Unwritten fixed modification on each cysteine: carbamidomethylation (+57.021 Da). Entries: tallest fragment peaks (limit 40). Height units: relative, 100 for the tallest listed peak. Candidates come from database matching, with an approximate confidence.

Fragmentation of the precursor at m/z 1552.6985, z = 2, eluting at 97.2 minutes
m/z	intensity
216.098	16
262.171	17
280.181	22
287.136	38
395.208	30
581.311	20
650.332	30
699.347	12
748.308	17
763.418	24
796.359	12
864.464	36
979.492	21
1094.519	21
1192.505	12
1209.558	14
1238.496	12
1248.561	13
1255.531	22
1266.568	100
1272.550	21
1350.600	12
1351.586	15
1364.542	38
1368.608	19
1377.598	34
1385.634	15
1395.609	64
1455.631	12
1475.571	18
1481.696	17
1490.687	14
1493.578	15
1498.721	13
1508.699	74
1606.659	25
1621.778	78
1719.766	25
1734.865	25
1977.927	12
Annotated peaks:
216.098: b2
262.171: y2-H2O
280.181: y2
287.136: b3
395.208: y3
581.311: y5
650.332: y6-H3PO4
699.347: b7
748.308: y6
763.418: y7-H3PO4
796.359: b8-NH3
864.464: y8-H3PO4
979.492: y9-H3PO4
1094.519: y10-H3PO4
1192.505: y10
1209.558: y11-H3PO4
1255.531: b12-NH3
1266.568: y12-H3PO4
1272.550: b12
1364.542: y12
1368.608: b13-NH3
1385.634: b13
1395.609: y13-H3PO4
1475.571: y13-H2O
1481.696: b14-NH3
1493.578: y13
1498.721: b14
1508.699: y14-H3PO4
1606.659: y14
1621.778: y15-H3PO4
1719.766: y15
1734.865: y16-H3PO4
First choice: SQALGNQNSENEILLEGDDDTLS(ph)SVDEK(+4) (very likely, 95%)
Formula: C122H195[2H]4N34O58P | Calculated mass: 3103.3656 Da | Bonds covered: 13 of 27 | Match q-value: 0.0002 | Organism: Homo sapiens | Measured neutral mass: 3103.382 Da | Order not shown by the fragments: S1-Q2, L4-Q7, N8-E12, G17-D18, D19-L22, S24-V25, E27-K28

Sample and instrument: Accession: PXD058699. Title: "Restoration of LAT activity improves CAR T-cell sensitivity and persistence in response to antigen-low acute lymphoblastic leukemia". Biological source: Homo sapiens. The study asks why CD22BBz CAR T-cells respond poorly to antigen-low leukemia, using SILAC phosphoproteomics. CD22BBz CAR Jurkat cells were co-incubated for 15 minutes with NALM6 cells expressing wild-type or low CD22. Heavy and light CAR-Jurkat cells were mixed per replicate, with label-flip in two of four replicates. Recorded for this sample: strain: Jurkat (CD22BBz CAR clone) co-incubated with NALM6; material: cells; time: 15 min co-incubation; extract: phosphopeptides (TiO2 and Fe-NTA enrichment); fraction: high pH fraction 11. The protease used was trypsin. The fragmentation method was HCD, and the measurements were made on Q Exactive HF-X.